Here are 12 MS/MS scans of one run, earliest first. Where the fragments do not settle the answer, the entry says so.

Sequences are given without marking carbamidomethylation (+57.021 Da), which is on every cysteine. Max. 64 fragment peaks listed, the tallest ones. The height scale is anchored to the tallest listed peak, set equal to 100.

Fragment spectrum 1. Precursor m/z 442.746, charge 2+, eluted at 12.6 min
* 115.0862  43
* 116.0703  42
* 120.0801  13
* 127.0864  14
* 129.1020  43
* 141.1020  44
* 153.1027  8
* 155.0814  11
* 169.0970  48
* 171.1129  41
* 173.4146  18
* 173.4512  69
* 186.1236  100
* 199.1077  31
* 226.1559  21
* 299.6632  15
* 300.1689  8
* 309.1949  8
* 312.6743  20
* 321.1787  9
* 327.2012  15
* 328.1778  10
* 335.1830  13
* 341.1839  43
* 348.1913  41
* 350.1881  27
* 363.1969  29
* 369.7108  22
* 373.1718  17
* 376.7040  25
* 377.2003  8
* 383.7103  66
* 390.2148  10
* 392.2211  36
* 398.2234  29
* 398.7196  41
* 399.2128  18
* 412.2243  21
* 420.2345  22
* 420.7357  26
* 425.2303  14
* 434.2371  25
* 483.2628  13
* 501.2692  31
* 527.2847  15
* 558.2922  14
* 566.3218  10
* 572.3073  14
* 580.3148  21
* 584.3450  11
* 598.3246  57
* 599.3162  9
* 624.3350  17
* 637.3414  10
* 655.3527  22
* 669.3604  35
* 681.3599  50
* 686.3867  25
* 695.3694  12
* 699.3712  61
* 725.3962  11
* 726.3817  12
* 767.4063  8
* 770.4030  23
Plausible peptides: unknown

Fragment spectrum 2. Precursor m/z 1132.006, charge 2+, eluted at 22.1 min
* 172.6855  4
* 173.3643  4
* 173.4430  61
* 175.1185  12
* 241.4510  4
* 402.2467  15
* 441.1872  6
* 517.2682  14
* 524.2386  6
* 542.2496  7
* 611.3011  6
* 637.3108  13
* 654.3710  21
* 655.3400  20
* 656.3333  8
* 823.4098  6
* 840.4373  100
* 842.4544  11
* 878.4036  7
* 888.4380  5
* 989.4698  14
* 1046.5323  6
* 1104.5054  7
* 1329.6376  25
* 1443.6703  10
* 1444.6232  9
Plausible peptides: unassigned

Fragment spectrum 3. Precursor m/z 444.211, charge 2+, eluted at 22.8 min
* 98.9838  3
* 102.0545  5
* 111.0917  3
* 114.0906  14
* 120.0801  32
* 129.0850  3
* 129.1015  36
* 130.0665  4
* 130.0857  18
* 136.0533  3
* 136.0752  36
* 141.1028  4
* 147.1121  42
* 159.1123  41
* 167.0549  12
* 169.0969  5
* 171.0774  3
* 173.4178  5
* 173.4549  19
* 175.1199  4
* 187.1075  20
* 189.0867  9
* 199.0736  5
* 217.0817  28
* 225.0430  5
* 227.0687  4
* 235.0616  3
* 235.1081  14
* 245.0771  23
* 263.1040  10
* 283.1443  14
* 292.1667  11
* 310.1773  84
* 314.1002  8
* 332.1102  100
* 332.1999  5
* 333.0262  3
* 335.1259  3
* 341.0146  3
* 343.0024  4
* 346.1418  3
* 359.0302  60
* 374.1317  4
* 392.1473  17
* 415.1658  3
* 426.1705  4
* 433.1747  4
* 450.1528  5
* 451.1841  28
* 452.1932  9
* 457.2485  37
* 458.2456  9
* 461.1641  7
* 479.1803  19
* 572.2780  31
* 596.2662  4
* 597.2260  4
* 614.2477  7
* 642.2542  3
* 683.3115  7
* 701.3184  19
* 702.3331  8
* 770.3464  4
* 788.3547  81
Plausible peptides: {"VSEDFYK": 0.98}
Calculated mass: 886.4072 Da
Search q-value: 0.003
Interpreted peaks:
102.0545 Imm-E
120.0801 Imm-F
129.1015 y1-18
130.0857 y1-17
136.0752 Imm-Y
147.1121 y1
159.1123 a2
169.0969 b2-18
187.1075 b2
189.0867 int SE-28
199.0736 int SE-18
217.0817 int SE
227.0687 int ED-18
235.1081 int DF-28
245.0771 int ED
263.1040 int DF
292.1667 y2-18
310.1773 y2
314.1002 int SED-18
332.1102 int SED
392.1473 int EDF
426.1705 int DFY
457.2485 y3
479.1803 int SEDF
572.2780 y4
683.3115 y5-18
701.3184 y5
770.3464 y6-18
788.3547 y6

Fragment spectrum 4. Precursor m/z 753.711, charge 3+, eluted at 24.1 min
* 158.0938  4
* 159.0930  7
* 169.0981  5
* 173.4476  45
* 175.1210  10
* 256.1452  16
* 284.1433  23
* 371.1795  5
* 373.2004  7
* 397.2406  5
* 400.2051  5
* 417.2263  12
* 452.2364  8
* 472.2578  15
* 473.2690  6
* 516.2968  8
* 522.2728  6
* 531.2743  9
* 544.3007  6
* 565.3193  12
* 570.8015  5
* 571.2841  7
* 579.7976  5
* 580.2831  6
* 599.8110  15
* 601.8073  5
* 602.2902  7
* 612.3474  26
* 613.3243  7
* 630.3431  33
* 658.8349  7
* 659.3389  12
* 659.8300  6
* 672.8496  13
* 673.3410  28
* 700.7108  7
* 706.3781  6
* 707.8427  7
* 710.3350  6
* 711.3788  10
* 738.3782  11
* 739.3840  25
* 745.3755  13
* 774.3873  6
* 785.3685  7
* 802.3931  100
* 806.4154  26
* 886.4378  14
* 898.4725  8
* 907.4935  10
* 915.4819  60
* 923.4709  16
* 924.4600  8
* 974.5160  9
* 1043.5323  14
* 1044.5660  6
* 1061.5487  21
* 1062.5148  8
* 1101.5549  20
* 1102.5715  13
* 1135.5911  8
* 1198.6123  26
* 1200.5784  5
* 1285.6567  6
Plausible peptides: unidentified

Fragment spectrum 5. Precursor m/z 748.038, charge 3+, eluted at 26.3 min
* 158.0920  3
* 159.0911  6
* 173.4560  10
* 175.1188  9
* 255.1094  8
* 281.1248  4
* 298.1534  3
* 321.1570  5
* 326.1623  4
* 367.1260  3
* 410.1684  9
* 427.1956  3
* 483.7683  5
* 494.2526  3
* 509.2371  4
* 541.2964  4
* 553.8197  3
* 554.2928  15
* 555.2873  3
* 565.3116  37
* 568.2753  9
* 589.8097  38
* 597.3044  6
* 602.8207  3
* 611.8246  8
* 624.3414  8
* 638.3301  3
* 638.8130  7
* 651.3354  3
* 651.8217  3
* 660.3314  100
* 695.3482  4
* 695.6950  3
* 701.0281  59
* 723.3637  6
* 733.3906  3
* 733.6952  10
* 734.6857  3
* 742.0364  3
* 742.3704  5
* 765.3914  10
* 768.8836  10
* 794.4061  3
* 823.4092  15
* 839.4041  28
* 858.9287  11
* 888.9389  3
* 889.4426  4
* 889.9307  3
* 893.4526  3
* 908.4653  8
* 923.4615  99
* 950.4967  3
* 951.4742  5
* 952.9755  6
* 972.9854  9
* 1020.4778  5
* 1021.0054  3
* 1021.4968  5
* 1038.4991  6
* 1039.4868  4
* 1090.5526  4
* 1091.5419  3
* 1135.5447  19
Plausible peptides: unidentified

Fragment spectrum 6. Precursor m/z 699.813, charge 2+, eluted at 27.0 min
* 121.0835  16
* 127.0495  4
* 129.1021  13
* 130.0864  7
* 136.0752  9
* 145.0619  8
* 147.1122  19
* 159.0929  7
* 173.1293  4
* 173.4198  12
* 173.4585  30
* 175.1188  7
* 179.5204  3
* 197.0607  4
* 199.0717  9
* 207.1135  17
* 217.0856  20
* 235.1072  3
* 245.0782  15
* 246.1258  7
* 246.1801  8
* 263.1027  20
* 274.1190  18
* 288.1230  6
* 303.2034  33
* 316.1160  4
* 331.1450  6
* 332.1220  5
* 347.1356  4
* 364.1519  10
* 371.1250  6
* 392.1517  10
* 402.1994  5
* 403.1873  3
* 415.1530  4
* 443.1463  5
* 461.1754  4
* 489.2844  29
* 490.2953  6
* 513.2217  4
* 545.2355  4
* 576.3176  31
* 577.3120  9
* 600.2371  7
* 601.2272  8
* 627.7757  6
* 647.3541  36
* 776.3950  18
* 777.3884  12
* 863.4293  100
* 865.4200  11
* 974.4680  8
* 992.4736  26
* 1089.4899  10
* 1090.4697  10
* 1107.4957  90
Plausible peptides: {"GSFDESEASWGVK": 0.99}
Calculated mass: 1397.6099 Da
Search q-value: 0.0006
Interpreted peaks:
127.0495 b2-18
129.1021 y1-18
130.0864 y1-17
145.0619 b2
147.1122 y1
159.0929 Imm-W
207.1135 int SF-28
235.1072 int SF
245.0782 int DE
246.1801 y2
263.1027 int FD
274.1190 b3-18
303.2034 y3
489.2844 y4
576.3176 y5
647.3541 y6
776.3950 y7
863.4293 y8
974.4680 y9-18
992.4736 y9
1089.4899 y10-18
1090.4697 y10-17
1107.4957 y10

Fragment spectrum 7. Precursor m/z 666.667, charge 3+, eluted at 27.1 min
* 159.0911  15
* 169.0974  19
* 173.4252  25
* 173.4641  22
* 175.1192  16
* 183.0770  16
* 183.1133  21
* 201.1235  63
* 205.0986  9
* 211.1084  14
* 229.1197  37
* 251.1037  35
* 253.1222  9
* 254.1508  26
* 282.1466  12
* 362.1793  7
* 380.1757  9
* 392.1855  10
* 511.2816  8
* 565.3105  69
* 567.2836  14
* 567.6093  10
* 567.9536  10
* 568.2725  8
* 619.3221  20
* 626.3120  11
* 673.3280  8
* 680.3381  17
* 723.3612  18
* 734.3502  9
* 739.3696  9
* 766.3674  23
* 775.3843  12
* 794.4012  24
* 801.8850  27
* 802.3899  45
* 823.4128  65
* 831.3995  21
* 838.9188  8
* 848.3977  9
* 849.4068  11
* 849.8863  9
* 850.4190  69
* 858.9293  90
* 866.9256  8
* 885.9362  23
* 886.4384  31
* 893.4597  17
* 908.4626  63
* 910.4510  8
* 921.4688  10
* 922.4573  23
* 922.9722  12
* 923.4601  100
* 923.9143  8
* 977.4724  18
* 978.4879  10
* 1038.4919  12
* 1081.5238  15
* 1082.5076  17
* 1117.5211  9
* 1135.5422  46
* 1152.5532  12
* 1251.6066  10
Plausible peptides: no peptide assigned

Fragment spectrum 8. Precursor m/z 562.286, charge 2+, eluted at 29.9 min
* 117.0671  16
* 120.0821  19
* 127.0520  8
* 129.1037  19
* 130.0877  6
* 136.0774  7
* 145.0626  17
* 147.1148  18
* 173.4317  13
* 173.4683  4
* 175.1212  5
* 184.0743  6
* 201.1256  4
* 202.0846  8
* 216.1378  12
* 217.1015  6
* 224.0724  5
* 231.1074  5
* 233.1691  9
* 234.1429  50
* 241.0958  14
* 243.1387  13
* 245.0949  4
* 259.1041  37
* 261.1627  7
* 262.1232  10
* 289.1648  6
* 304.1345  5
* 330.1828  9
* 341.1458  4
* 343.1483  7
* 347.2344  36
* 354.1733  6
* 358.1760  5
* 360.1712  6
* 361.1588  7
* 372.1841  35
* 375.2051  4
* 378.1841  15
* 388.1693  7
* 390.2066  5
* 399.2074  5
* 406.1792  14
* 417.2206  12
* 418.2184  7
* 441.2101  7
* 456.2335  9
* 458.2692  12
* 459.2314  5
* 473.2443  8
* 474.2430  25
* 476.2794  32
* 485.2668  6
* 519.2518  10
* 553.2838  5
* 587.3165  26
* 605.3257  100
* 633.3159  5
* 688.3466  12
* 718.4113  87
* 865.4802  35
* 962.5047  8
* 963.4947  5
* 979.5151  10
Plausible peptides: {"GSNFIEELSK": 0.99}
Calculated mass: 1122.5557 Da
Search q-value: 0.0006
Interpreted peaks:
117.0671 a2
120.0821 Imm-F
127.0520 b2-18
129.1037 y1-18
130.0877 y1-17
145.0626 b2
147.1148 y1
184.0743 int SN-18
201.1256 int LS
202.0846 int SN
216.1378 y2-18
231.1074 a3
233.1691 int FI-28
234.1429 y2
241.0958 b3-18
243.1387 int IE
259.1041 b3
261.1627 int FI
262.1232 int NF
347.2344 y3
354.1733 int IEE-18
372.1841 int IEE
375.2051 int NFI
378.1841 a4
388.1693 b4-18
390.2066 int FIE
406.1792 b4
458.2692 y4-18
476.2794 y4
485.2668 int IEEL
519.2518 int FIEE
553.2838 p-18(2+)
587.3165 y5-18
605.3257 y5
718.4113 y6
865.4802 y7
962.5047 y8-17
979.5151 y8

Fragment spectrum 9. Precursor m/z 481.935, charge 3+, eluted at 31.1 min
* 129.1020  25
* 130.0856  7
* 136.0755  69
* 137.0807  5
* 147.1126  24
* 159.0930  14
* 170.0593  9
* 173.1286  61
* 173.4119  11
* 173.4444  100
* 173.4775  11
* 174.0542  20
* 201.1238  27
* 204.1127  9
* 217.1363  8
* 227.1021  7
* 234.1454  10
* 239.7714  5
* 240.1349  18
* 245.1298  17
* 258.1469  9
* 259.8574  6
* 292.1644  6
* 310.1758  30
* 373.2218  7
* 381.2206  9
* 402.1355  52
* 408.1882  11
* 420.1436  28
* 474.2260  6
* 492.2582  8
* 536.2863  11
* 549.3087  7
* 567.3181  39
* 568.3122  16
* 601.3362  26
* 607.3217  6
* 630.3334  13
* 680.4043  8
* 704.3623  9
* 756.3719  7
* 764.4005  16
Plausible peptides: {"DLKPFYLGTVYK": 0.90}
Calculated mass: 1442.7810 Da
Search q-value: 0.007
Interpreted peaks:
129.1020 y1-18
130.0856 y1-17
136.0755 Imm-Y
137.0807 Imm-Y iso1
147.1126 y1
201.1238 a2
240.1349 int GTV-18
258.1469 int GTV
292.1644 b5-18(2+)
310.1758 y2
373.2218 int KPF
536.2863 int KPFY
549.3087 y5-18
567.3181 y5
601.3362 b5
680.4043 y6
764.4005 b6

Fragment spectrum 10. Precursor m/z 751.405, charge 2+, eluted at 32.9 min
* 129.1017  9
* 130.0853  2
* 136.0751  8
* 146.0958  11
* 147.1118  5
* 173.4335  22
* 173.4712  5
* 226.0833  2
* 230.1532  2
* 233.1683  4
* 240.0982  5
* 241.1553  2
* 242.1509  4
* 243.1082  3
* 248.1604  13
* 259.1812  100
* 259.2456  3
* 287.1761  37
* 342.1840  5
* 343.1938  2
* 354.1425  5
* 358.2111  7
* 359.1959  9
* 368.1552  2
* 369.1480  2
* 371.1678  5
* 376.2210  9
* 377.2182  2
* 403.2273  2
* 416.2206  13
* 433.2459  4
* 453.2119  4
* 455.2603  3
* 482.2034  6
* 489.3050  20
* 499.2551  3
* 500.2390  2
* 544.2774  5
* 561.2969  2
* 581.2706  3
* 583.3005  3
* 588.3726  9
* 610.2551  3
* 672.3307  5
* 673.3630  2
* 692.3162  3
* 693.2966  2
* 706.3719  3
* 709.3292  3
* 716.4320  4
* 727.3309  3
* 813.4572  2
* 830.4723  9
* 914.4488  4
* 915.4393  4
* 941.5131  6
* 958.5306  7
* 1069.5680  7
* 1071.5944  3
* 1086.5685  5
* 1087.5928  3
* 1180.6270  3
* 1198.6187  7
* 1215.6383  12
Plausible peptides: not identified

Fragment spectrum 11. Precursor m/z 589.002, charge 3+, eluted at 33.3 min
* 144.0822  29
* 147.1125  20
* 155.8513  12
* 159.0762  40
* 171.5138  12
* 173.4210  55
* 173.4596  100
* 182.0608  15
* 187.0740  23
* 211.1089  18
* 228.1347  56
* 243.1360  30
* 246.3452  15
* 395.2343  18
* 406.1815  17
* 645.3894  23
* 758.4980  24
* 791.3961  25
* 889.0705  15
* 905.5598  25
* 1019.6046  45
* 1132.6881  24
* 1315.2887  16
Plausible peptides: {"VQIEYINFLLEQKK": 0.90}
Calculated mass: 1763.9822 Da
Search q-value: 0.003
Interpreted peaks:
147.1125 y1
211.1089 b2-17
228.1347 b2
645.3894 y5
758.4980 y6
905.5598 y7
1019.6046 y8
1132.6881 y9

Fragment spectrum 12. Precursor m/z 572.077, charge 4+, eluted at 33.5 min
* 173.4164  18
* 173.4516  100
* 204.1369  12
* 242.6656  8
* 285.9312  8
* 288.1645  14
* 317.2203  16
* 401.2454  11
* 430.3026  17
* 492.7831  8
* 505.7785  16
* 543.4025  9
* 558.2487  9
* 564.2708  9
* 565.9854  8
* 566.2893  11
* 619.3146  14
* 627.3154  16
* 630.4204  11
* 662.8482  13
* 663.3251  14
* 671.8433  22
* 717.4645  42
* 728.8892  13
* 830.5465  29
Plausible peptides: {"NKRPNADTLSSSAIISSILLGK": 0.90}
Calculated mass: 2284.2751 Da
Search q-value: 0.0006
Interpreted peaks:
204.1369 y2
317.2203 y3
401.2454 int IISS
430.3026 y4
505.7785 b9(2+)
627.3154 b12-18(2+)
630.4204 y6
662.8482 b13-18(2+)
663.3251 b13-17(2+)
671.8433 b13(2+)
717.4645 y7
830.5465 y8

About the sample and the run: Source organism: Fusobacterium nucleatum subsp. nucleatum ATCC 23726. The study maps the RNA landscape of Fusobacterium nucleatum and tests the regulatory sRNA FoxI by proteomics. Total protein or outer membrane fractions were analysed from bacteria carrying an empty vector, a FoxI overexpression plasmid, or a plasmid expressing the mutant FoxI-3C, with a gel region of interest analysed. The sample: strain: ATCC 23726. Digestion enzyme: trypsin. Setup: Orbitrap Fusion, HCD.